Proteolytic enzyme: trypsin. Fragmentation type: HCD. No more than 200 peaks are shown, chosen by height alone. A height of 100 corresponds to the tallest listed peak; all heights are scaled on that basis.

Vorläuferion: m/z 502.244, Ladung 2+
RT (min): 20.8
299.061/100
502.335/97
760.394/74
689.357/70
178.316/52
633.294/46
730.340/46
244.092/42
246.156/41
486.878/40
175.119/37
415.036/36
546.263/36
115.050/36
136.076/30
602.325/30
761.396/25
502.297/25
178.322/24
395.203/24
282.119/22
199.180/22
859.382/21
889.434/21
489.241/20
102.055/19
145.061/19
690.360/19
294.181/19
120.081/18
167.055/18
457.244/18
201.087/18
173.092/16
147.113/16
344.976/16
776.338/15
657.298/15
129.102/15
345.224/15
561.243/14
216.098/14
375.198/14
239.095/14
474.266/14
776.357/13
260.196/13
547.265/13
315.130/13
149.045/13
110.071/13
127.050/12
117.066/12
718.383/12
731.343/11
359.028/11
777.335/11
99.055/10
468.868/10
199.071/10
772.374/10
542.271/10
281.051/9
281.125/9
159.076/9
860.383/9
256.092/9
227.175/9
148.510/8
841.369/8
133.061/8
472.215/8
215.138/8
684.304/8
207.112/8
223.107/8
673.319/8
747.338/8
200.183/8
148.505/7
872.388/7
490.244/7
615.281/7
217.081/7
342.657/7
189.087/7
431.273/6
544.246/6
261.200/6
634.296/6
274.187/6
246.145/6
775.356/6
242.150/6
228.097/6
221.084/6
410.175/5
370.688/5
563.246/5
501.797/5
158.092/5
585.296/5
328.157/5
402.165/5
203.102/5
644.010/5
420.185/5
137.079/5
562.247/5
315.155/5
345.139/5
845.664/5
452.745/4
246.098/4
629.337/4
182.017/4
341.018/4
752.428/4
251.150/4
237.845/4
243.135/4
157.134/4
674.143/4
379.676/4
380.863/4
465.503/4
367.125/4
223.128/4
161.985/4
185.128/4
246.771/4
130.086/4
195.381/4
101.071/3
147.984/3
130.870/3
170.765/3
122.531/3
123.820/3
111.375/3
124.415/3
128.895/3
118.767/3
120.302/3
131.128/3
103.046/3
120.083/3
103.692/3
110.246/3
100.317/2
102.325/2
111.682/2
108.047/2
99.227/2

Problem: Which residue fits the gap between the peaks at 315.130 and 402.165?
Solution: The step is 87.035; serine (S) has residue mass 87.032 and matches it.

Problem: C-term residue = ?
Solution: The residue is arginine (R).

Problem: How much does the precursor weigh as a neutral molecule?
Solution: 1002.473 Da; that is (m/z − 1.00728) times 2.

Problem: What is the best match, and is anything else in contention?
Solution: (+43.01)-AEASQEVAR
Estimated confidence: 90%

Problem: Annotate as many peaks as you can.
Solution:
* 101.071 = Q immonium
* 102.055 = E immonium
* 115.050 = b1
* 158.092 = y1-NH3
* 175.119 = y1
* 216.098 = a2
* 244.092 = b2
* 246.156 = y2
* 315.130 = b3
* 345.139 = int(SQE)
* 345.224 = y3
* 402.165 = b4
* 457.244 = y4-NH3
* 474.266 = y4
* 585.296 = y5-NH3
* 602.325 = y5
* 689.357 = y6
* 690.360 = y6 13C
* 760.394 = y7
* 761.396 = y7 13C
* 889.434 = y8

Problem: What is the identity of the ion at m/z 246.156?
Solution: Assignment for m/z 246.156: y2, i.e. the last 2 residues (AR), charge 1+.

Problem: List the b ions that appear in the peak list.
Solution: b1, b2, b3 and b4.

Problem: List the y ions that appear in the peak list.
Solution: y1, y2, y3, y4, y5, y6, y7 and y8.

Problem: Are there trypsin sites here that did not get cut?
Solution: No missed cleavages.